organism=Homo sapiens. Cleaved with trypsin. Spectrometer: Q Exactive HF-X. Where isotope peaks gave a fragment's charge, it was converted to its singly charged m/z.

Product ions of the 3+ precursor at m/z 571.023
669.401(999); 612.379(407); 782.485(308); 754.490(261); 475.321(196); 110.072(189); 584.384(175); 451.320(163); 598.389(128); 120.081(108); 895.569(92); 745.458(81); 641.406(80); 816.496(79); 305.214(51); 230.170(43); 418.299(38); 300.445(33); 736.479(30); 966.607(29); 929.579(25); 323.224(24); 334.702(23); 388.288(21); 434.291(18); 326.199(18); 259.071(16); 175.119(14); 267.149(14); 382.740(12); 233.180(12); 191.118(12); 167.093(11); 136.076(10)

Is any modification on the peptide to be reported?
Yes, a TMTpro tag on the N-terminus and a TMTpro tag on K10.

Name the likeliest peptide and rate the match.
(+304.21)-LGHGLLAFFK(+304.21) 99%

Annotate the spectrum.
110.072 imm(H)
120.081 imm(F)
305.214 cleaved tag
326.199 b4-H2O²⁺
382.740 b5-H2O²⁺
418.299 b1
434.291 y1-NH3
451.320 y1
475.321 b2
584.384 a3
598.389 y2
612.379 b3
641.406 a4
669.401 b4
745.458 y3
754.490 a5
782.485 b5
816.496 y4
895.569 b6
929.579 y5
966.607 b7

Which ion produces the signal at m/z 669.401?
It is b4 at m/z 669.401: the first 4 residues (LGHG), charge 1+.

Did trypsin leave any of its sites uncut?
None were missed.